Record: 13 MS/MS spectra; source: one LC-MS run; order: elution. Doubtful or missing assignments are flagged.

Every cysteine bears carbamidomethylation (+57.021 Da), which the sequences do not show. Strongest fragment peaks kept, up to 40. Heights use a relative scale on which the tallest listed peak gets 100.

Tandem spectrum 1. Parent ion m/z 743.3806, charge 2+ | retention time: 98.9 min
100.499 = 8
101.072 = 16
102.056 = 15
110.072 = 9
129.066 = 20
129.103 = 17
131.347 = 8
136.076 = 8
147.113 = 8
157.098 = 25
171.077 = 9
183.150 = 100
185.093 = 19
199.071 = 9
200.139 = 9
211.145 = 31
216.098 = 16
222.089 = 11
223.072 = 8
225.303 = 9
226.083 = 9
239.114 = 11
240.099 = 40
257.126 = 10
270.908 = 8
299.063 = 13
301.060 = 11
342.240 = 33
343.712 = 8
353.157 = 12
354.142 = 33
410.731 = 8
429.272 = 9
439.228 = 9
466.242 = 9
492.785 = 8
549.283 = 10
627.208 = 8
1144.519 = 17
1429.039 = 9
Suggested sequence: QQNLTTNEQSPIL
Estimated confidence: fairly high, 90%
Could also be: none found
Mass error: -0.3 ppm
Share of listed intensity explained: 33%
Protein: Bm10991 (Bm10991, A0A0K0IQ83)
Location: 182-194
Species: Brugia malayi
Residues the ladder does not order: N3-Q9, P11-L13
Marked peaks: 101.072 is a1, 102.056 is imm E, 239.114 is b2-H2O, 240.099 is b2-NH3, 257.126 is b2, 342.240 is y3, 353.157 is b3-H2O, 354.142 is b3-NH3, 429.272 is y4, 466.242 is b4-H2O, 1144.519 is b10

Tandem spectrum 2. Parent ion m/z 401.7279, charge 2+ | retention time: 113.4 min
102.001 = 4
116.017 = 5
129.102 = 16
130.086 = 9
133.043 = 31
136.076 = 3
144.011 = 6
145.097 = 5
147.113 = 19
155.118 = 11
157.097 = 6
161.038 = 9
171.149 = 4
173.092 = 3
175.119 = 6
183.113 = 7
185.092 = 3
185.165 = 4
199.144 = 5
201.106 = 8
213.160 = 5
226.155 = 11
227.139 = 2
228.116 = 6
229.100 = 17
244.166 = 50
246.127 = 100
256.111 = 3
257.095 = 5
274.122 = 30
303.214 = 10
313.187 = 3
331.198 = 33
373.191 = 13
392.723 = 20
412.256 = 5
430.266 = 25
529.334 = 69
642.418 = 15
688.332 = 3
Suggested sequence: CLVVSPK
Estimated confidence: high, 99%
Could also be: none found
Mass error: -0.8 ppm
Share of listed intensity explained: 82%
Residues the ladder does not order: none
Marked peaks: 129.102 is y1-H2O, 130.086 is y1-NH3, 133.043 is a1, 147.113 is y1, 157.097 is int. SP-CO, 171.149 is int. VV-CO, 185.092 is int. SP, 185.165 is int. LV-CO, 199.144 is int. VV, 213.160 is int. LV, 226.155 is y2-H2O, 227.139 is y2-NH3, 244.166 is y2, 246.127 is a2, 256.111 is b2-H2O, 274.122 is b2, 313.187 is y3-H2O, 331.198 is y3, 373.191 is b3, 392.723 is precursor-H2O++, 412.256 is y4-H2O, 430.266 is y4, 529.334 is y5, 642.418 is y6

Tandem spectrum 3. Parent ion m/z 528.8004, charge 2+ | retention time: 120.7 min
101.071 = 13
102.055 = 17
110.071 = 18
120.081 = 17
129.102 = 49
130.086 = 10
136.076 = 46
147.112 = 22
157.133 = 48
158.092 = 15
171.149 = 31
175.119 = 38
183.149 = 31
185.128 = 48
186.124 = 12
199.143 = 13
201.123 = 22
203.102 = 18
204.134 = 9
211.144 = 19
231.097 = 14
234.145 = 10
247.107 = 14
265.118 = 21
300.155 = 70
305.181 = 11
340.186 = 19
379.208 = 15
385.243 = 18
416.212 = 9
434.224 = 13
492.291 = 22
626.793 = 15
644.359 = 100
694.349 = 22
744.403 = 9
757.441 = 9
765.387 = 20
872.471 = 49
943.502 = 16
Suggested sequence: LADIPIEASK
Estimated confidence: high, 99%
Could also be: none found
Mass error: -0.0 ppm
Share of listed intensity explained: 57%
Protein: Dolichyl-diphosphooligosaccharide--protein glycosyltransferase subunit 2 (bma-ostd-1, A0A0H5SK22)
Location: 62-71
Species: Brugia malayi
Residues the ladder does not order: P5-I6
Marked peaks: 102.055 is imm E, 129.102 is y1-H2O, 130.086 is y1-NH3, 147.112 is y1, 157.133 is a2, 183.149 is int. IP-CO, 185.128 is b2, 211.144 is int. IP, 234.145 is y2, 300.155 is b3, 305.181 is y3, 340.186 is int. PIE, 416.212 is y4-H2O, 434.224 is y4, 644.359 is y6, 757.441 is y7, 872.471 is y8, 943.502 is y9

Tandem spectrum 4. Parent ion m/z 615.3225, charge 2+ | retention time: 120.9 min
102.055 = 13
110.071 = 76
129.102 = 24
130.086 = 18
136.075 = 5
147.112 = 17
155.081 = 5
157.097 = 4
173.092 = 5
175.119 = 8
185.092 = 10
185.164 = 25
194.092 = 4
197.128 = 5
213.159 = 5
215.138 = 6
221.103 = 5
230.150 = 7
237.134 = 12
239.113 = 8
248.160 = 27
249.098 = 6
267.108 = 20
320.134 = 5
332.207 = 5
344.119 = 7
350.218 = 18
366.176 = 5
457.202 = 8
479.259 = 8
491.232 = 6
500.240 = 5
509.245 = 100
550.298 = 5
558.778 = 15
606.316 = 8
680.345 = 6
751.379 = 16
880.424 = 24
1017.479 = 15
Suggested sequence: IVHEATTTETK
Estimated confidence: high, 99%
Could also be: none found
Mass error: +0.4 ppm
Share of listed intensity explained: 87%
Residues the ladder does not order: T6-E9
Marked peaks: 102.055 is imm E, 110.071 is imm H, 129.102 is y1-H2O, 130.086 is y1-NH3, 147.112 is y1, 155.081 is int. AT-H2O, 173.092 is int. AT, 185.164 is a2, 213.159 is b2, 230.150 is y2-H2O, 237.134 is int. VH, 239.113 is int. HE-CO, 248.160 is y2, 249.098 is int. HE-H2O, 267.108 is int. HE, 332.207 is b3-H2O, 350.218 is b3, 366.176 is int. VHE, 479.259 is b4, 500.240 is y9-H2O++, 509.245 is y9++, 550.298 is b5, 558.778 is y10++, 606.316 is precursor-H2O++, 680.345 is y6, 751.379 is y7, 880.424 is y8, 1017.479 is y9

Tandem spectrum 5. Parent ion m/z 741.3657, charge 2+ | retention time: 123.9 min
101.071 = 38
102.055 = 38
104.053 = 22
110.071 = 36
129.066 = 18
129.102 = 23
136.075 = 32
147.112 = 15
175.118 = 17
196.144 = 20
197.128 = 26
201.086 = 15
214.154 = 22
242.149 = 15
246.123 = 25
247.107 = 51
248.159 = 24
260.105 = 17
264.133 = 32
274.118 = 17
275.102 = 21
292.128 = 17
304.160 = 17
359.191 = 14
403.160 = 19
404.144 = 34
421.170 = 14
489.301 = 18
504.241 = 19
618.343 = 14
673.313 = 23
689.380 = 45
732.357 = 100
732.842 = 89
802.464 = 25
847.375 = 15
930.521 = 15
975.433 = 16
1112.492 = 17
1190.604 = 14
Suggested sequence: QYEMQIAELQTK
Estimated confidence: high, 99%
Could also be: none found
Mass error: -4.3 ppm
Share of listed intensity explained: 63%
Residues the ladder does not order: Q1-Y2, L9-Q10
Marked peaks: 101.071 is a1, 102.055 is imm E, 104.053 is imm M, 129.102 is y1-H2O, 136.075 is imm Y, 147.112 is y1, 201.086 is int. AE, 214.154 is int. QI-CO, 242.149 is int. QI, 248.159 is y2, 260.105 is int. MQ, 264.133 is a2, 274.118 is b2-H2O, 275.102 is b2-NH3, 292.128 is b2, 359.191 is y3-NH3, 403.160 is b3-H2O, 404.144 is b3-NH3, 421.170 is b3, 489.301 is y4, 618.343 is y5, 689.380 is y6, 732.357 is precursor-H2O++, 802.464 is y7, 930.521 is y8, 1190.604 is y10

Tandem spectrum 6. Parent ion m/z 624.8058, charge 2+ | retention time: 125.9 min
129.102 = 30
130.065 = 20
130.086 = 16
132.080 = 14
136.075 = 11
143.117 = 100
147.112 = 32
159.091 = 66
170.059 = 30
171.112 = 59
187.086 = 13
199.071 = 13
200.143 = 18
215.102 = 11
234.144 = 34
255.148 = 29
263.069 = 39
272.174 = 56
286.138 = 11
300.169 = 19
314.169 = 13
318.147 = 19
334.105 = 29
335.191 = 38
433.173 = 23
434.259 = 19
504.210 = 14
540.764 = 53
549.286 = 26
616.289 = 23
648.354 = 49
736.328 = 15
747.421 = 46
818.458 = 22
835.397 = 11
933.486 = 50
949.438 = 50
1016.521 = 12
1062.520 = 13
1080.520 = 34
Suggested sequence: WLNVNNTEMK
Estimated confidence: high, 99%
Could also be: none found
Mass error: +0.2 ppm
Share of listed intensity explained: 28%
Protein: Major antigen, putative (Bma-lfi-1.1, A0A4E9FCT2)
Location: 1040-1049
Species: Brugia malayi
Residues the ladder does not order: N5-M9
Marked peaks: 129.102 is y1-H2O, 130.086 is y1-NH3, 147.112 is y1, 159.091 is imm W, 272.174 is a2, 300.169 is b2, 616.289 is precursor-NH3++, 736.328 is y6, 835.397 is y7, 949.438 is y8, 1062.520 is y9

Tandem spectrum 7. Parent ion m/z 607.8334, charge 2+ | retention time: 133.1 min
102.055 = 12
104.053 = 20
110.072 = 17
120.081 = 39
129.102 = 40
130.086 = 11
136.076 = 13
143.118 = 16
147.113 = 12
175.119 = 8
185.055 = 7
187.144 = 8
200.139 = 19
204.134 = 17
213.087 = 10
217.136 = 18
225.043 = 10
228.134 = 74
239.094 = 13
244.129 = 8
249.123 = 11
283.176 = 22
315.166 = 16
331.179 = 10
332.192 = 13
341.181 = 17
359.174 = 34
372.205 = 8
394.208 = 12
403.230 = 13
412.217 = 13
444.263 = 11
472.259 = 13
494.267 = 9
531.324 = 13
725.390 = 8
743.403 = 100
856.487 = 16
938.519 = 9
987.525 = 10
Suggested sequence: GGIMIPDKAQGK
Estimated confidence: high, 99%
Could also be: none found
Mass error: +2.8 ppm
Share of listed intensity explained: 71%
Protein: 10 kDa heat shock protein, mitochondrial (Bm13879, A0A1I9GCQ5)
Location: 84-95
Species: Brugia malayi
Residues the ladder does not order: G1-I3, P6-D7
Marked peaks: 104.053 is imm M, 129.102 is y1-H2O, 130.086 is y1-NH3, 147.113 is y1, 200.139 is a3, 204.134 is y2, 213.087 is int. PD, 228.134 is b3, 244.129 is int. DK, 315.166 is y3-NH3, 331.179 is a4, 332.192 is y3, 341.181 is int. PDK, 359.174 is b4, 372.205 is y7++, 403.230 is y4, 412.217 is int. PDKA, 444.263 is a5, 472.259 is b5, 494.267 is y9++, 531.324 is y5, 725.390 is y7-H2O, 743.403 is y7, 856.487 is y8, 987.525 is y9

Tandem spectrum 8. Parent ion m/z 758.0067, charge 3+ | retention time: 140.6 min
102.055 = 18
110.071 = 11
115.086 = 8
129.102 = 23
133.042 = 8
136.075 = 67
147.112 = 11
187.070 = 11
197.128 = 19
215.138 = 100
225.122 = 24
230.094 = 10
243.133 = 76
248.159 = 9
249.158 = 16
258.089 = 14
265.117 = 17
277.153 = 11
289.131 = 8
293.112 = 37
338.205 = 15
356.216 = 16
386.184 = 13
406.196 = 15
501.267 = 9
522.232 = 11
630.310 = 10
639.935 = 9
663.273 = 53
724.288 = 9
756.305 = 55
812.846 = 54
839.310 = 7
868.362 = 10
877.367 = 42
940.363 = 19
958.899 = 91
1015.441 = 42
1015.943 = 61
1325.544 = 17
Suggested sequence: ELIYELGEPCKTDSDCNTK
Estimated confidence: high, 99%
Could also be: none found
Mass error: -2.3 ppm
Share of listed intensity explained: 96%
Residues the ladder does not order: E1-L2, G7-E8, P9-K11, S14-D15, C16-N17
Marked peaks: 102.055 is a1, 129.102 is y1-H2O, 133.042 is imm C(cam), 136.075 is imm Y, 147.112 is y1, 187.070 is int. GE, 215.138 is a2, 225.122 is b2-H2O, 230.094 is int. PC-CO, 243.133 is b2, 248.159 is y2, 249.158 is int. IY-CO, 258.089 is int. PC, 265.117 is int. YE-CO, 277.153 is int. IY, 289.131 is int. CK, 293.112 is int. YE, 338.205 is b3-H2O, 356.216 is b3, 386.184 is int. PCK, 406.196 is int. IYE, 501.267 is b4-H2O, 522.232 is y4, 630.310 is b5-H2O, 663.273 is y11++, 724.288 is y6, 756.305 is y13++, 812.846 is y14++, 839.310 is y7, 868.362 is y15-H2O++, 877.367 is y15++, 940.363 is y8, 958.899 is y16++, 1015.441 is y17++, 1015.943 is y17++ 13C, 1325.544 is y11

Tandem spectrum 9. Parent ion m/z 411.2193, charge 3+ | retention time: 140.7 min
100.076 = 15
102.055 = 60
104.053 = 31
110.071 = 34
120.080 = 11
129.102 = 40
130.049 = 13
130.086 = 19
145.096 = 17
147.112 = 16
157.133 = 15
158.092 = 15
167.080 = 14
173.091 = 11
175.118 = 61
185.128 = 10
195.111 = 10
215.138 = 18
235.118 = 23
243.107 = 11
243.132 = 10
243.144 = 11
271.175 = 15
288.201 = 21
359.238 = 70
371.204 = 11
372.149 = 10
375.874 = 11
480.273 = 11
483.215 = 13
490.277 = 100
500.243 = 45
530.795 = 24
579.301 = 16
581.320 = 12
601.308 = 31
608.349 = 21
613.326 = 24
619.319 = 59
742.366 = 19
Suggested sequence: KNQELEMALR
Estimated confidence: high, 99%
Could also be: none found
Mass error: -2.4 ppm
Share of listed intensity explained: 67%
Protein: BMA-MYO-3 (Bma-myo-3, A0A1P6BIP7)
Location: 967-976
Species: Brugia malayi
Residues the ladder does not order: K1-N2
Marked peaks: 102.055 is imm E, 104.053 is imm M, 157.133 is int. AL-CO, 158.092 is y1-NH3, 175.118 is y1, 185.128 is int. AL, 215.138 is int. EL-CO, 243.107 is int. NQ, 243.132 is int. EL, 243.144 is b2, 271.175 is y2-NH3, 288.201 is y2, 359.238 is y3, 371.204 is b3, 372.149 is int. NQE, 483.215 is b4-NH3, 490.277 is y4, 500.243 is b4, 601.308 is y5-H2O, 613.326 is b5, 619.319 is y5, 742.366 is b6

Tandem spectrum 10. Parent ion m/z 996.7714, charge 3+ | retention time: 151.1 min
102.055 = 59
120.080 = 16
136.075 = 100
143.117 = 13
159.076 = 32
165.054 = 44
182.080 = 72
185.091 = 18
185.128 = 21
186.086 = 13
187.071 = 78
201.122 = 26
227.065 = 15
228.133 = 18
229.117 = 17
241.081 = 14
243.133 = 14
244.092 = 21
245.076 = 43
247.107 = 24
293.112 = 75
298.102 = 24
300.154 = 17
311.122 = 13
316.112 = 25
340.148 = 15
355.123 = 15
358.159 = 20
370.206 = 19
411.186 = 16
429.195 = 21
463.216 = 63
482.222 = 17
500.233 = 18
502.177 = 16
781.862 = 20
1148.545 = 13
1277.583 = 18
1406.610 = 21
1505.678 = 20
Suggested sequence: EDLAALEKDYEEVGIDSLEGEGEGEEY
Estimated confidence: fairly high, 90%
Could also be: none found
Mass error: -0.3 ppm
Share of listed intensity explained: 72%
Protein: Tubulin alpha chain (Bm2748, A0A4E9EU60)
Location: 422-448
Species: Brugia malayi
Residues the ladder does not order: E1-D2, L6-Y10, E12-G14, I15-E25
Marked peaks: 102.055 is a1, 136.075 is imm Y, 159.076 is int. EG-CO, 182.080 is y1, 185.128 is int. LA, 187.071 is int. EG, 201.122 is int. SL, 227.065 is b2-H2O, 229.117 is int. DL, 243.133 is int. LE, 244.092 is int. GEG, 245.076 is b2, 293.112 is y2-H2O, 298.102 is int. EGE-H2O, 300.154 is int. DLA, 311.122 is y2, 316.112 is int. EGE, 340.148 is b3-H2O, 358.159 is b3, 411.186 is b4-H2O, 429.195 is b4, 482.222 is b5-H2O, 500.233 is b5, 781.862 is b14++, 1148.545 is b10, 1277.583 is b11

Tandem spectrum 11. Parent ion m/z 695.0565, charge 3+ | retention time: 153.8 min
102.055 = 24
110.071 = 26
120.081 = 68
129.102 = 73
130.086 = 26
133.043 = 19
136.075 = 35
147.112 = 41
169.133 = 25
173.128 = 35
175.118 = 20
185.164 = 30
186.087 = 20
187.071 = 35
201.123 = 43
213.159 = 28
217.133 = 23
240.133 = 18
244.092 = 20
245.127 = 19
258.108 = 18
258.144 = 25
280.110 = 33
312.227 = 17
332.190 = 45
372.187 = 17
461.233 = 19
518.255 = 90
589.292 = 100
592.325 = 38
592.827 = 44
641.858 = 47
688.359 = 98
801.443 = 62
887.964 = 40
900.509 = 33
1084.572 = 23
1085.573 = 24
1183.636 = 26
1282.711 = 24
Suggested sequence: LSGNPVKGSPFVVIVAGEGQK
Estimated confidence: high, 99%
Could also be: none found
Mass error: +0.2 ppm
Share of listed intensity explained: 86%
Residues the ladder does not order: L1-S2, P5-F11, G19-Q20
Marked peaks: 102.055 is imm E, 120.081 is imm F, 129.102 is y1-H2O, 130.086 is y1-NH3, 147.112 is y1, 173.128 is a2, 185.164 is int. VI-CO, 186.087 is int. GQ, 187.071 is int. GE, 201.123 is b2, 213.159 is int. VI, 217.133 is int. PF-CO, 240.133 is b3-H2O, 244.092 is int. GEG, 245.127 is int. PF, 258.108 is int. AGE, 258.144 is b3, 312.227 is int. VVI, 332.190 is y3, 372.187 is b4, 461.233 is y4, 518.255 is y5, 589.292 is y6, 592.325 is b12++, 592.827 is b12++ 13C, 641.858 is b13++, 688.359 is y7, 801.443 is y8, 900.509 is y9, 1084.572 is b11, 1085.573 is b11 13C, 1183.636 is b12, 1282.711 is b13

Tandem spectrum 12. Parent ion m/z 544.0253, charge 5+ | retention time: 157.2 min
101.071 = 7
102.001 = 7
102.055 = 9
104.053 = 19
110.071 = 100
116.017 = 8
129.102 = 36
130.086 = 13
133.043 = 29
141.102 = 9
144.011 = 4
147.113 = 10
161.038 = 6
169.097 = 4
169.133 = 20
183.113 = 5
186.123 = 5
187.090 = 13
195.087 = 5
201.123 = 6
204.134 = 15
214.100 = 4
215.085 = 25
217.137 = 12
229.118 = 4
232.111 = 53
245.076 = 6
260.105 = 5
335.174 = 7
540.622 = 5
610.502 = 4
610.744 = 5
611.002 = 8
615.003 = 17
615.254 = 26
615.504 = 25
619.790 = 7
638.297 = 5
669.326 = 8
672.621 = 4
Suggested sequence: CVGSCHGGSTGTHQEKDHEDAMMGK
Estimated confidence: low, 60%
Could also be: none found
Marked peaks: 101.071 is imm Q, 102.055 is imm E, 104.053 is imm M, 110.071 is imm H, 129.102 is y1-H2O, 130.086 is y1-NH3, 133.043 is a1, 147.113 is y1, 186.123 is y2-H2O, 195.087 is int. HG, 204.134 is y2, 232.111 is a2, 245.076 is int. ED, 260.105 is b2, 335.174 is y3, 540.622 is precursor-NH3^5, 672.621 is y19+++

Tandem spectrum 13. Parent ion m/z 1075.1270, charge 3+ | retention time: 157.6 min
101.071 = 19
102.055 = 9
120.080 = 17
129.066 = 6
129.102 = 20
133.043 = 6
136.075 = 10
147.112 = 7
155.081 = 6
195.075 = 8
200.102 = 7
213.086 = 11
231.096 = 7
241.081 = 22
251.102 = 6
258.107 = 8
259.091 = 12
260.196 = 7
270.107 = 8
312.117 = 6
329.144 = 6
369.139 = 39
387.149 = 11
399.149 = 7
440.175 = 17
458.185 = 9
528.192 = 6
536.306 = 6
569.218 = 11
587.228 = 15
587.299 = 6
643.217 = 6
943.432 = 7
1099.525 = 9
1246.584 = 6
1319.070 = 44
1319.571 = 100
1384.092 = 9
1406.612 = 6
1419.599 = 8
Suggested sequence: EEQAEPDGEEDAKNAGFCFGVDYEEFLK
Estimated confidence: fairly high, 90%
Could also be: none found
Mass error: -0.6 ppm
Share of listed intensity explained: 91%
Protein: BMA-MYO-3 (Bma-myo-3, A0A1P6BIP7)
Location: 374-401
Species: Brugia malayi
Residues the ladder does not order: P6-F17, G20-V21, D22-E24, E25-F26
Marked peaks: 101.071 is imm Q, 102.055 is a1, 120.080 is imm F, 129.066 is int. AG, 129.102 is y1-H2O, 133.043 is imm C(cam), 136.075 is imm Y, 147.112 is y1, 200.102 is int. QA, 213.086 is int. PD, 231.096 is a2, 241.081 is b2-H2O, 258.107 is int. EQ, 259.091 is b2, 260.196 is y2, 270.107 is int. PDG, 329.144 is int. EQA, 369.139 is b3-H2O, 387.149 is b3, 399.149 is int. EPDG, 440.175 is b4-H2O, 458.185 is b4, 528.192 is int. PDGEE, 536.306 is y4, 569.218 is b5-H2O, 587.228 is b5, 643.217 is int. PDGEED, 943.432 is y7, 1099.525 is y9, 1246.584 is y10, 1319.070 is y23++, 1319.571 is y23++ 13C, 1406.612 is y11

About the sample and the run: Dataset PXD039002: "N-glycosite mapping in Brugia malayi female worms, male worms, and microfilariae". Species: Brugia malayi. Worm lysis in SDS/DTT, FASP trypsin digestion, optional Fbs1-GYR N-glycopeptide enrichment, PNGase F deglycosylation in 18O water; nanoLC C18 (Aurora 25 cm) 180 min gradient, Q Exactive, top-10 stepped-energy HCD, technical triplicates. The sample: material: whole worms; time: adult male; treatment: PNGase F deglycosylation in 18O water; extract: total tryptic peptides (no enrichment). Proteolysis was carried out with trypsin. Spectrometer: Q Exactive.